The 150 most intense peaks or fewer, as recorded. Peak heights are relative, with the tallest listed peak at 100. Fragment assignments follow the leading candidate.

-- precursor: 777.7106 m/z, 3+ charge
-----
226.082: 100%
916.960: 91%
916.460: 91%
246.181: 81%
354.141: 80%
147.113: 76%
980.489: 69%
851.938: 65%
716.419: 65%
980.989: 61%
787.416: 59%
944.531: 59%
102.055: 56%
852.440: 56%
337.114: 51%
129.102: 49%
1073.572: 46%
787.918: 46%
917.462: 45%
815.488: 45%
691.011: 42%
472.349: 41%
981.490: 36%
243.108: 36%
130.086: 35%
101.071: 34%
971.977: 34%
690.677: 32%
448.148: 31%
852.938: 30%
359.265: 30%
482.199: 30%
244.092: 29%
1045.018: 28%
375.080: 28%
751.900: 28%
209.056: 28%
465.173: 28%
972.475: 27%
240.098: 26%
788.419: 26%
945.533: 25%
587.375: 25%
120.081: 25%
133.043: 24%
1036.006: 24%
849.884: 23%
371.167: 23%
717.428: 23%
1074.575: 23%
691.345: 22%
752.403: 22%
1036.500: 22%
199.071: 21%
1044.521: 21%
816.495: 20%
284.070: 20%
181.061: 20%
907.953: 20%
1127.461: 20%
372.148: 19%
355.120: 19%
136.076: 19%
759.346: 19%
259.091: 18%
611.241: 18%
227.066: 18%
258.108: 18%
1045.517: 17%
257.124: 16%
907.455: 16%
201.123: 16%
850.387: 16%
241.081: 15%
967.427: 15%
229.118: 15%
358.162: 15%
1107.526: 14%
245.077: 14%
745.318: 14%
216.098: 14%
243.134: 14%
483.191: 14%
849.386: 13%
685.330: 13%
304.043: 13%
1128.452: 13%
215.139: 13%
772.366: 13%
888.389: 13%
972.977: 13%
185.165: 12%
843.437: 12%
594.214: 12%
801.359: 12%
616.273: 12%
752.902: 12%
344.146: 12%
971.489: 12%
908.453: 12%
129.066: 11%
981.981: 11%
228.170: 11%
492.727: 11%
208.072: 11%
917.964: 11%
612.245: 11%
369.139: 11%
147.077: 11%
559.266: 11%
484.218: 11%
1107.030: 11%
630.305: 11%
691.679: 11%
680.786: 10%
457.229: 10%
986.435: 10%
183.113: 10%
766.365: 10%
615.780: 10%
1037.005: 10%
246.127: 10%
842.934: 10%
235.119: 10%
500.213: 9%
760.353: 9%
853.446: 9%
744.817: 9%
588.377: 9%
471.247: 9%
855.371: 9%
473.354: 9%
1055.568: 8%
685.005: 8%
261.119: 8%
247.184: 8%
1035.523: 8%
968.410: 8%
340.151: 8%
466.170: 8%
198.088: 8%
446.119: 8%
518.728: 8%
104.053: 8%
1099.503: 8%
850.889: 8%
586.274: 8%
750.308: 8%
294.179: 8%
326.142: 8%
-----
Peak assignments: 226.082 b2-H2O; 916.960 y15++ M+1; 916.460 y15++; 246.181 y2; 354.141 b3-H2O; 147.113 y1; 980.489 y16++; 851.938 y14++; 716.419 y6; 980.989 y16++ M+1; 787.416 y13++; 944.531 y8; 102.055 a1; 852.440 y14++ M+1; 129.102 y1-H2O; 1073.572 y9; 787.918 y13++ M+1; 917.462 y15++ M+2; 815.488 y7; 472.349 y4; 981.490 y16++ M+2; 243.108 internal NQ; 130.086 y1-NH3; 101.071 imm. Q; 971.977 y16-NH3++; 852.938 y14++ M+2; 359.265 y3; 482.199 b4-H2O; 244.092 b2; 1045.018 y17++ M+1; 751.900 y12++; 972.475 y16-NH3++ M+1; 240.098 internal QE-H2O; 788.419 y13++ M+2; 945.533 y8 M+1; 587.375 y5; 133.043 imm. C(cam); 1036.006 y17-NH3++; 371.167 internal NQQ; 717.428 y6 M+1; 1074.575 y9 M+1; 752.403 y12++ M+1; 1036.500 y17-NH3++ M+1; 1044.521 y17++; 816.495 y7 M+1; 907.953 y15-NH3++; 1127.461 b9-H2O; 372.148 b3; 259.091 internal EE; 611.241 b5-H2O; 227.066 b2-NH3; 258.108 internal QE; 1045.517 y17++ M+2; 257.124 internal QQ; 907.455 y15-H2O++; 201.123 internal EV-CO; 241.081 internal EE-H2O; 967.427 b8-H2O; 229.118 internal EV; 358.162 internal EEV; 245.077 internal ED; 216.098 a2; 243.134 internal LE; 215.139 internal LE-CO; 972.977 y16-NH3++ M+2; 843.437 y14-H2O++ M+1; 752.902 y12++ M+2; 344.146 internal VED; 971.489 y16-H2O++; 908.453 y15-NH3++ M+1; 228.170 y2-H2O; 917.964 y15++ M+3; 612.245 b5-H2O M+1; 559.266 internal RC(cam)LE; 484.218 b8-H2O++; 457.229 internal VEDL; 1037.005 y17-NH3++ M+2; 842.934 y14-H2O++; 500.213 b4; 853.446 y14++ M+3; 588.377 y5 M+1; 471.247 internal LEEV; 473.354 y4 M+1; 1055.568 y9-H2O; 247.184 y2 M+1; 968.410 b8-NH3; 340.151 internal EEV-H2O; 750.308 b12-NH3++
Proposed peptide: ENQQEEARC(cam)LEEVEDLIVK (confidence 0.99)
Theoretical neutral mass: 2330.1060 Da | Error: +1.7 ppm | Explained intensity: 73% | Backbone bonds with an ion: 15 of 18 | Source protein: 4-aminobutyrate aminotransferase, mitochondrial (ABAT, P80404) | Protein positions: 261-279 | Protein's organism: Homo sapiens | Order not shown by the fragments: E1-N2, R8-L10

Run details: Origin (species): Homo sapiens. Enzyme used for proteolysis: trypsin. Fragmentation | HCD.